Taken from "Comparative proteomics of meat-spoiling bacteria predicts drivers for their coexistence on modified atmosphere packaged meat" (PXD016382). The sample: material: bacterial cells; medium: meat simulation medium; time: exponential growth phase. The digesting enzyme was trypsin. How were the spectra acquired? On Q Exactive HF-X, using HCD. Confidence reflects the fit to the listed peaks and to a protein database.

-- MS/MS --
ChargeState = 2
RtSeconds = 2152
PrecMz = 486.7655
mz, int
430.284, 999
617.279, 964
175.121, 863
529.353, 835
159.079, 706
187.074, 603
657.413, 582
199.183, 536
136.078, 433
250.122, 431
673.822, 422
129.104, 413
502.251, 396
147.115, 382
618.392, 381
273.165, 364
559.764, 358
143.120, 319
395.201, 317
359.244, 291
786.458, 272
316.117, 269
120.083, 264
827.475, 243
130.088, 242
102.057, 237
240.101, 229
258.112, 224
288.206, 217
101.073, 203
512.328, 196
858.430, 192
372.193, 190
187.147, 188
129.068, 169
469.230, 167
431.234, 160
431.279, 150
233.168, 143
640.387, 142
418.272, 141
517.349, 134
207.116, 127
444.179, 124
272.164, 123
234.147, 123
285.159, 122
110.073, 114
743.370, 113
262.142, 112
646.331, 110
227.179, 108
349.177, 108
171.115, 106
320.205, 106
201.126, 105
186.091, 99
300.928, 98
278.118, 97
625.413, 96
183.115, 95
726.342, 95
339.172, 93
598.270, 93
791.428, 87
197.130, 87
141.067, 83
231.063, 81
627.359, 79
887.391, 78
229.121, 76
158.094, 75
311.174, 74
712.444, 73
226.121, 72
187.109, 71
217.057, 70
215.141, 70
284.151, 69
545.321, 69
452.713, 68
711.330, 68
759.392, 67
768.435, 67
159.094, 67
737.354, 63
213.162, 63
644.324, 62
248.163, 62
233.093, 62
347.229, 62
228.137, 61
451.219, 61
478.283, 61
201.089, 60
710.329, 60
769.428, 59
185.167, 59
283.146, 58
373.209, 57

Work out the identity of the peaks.
101.073 → Imm-Q
102.057 → Imm-E
158.094 → y1-NH3
159.079 → a2
175.121 → y1
187.074 → b2
288.206 → y2
316.117 → b3
359.244 → y3
430.284 → y4
444.179 → b4
512.328 → y5-NH3
529.353 → y5
640.387 → y6-NH3
657.413 → y6
769.428 → y7-NH3
786.458 → y7

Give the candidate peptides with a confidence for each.
DAEQVAALR (prob. 99%)
Another precursor seems to contribute: RILELSDK (2+, m/z 487.29): y1 147.115, y2 262.142, y3 349.177, b5 625.413, b6 712.444, b7 827.475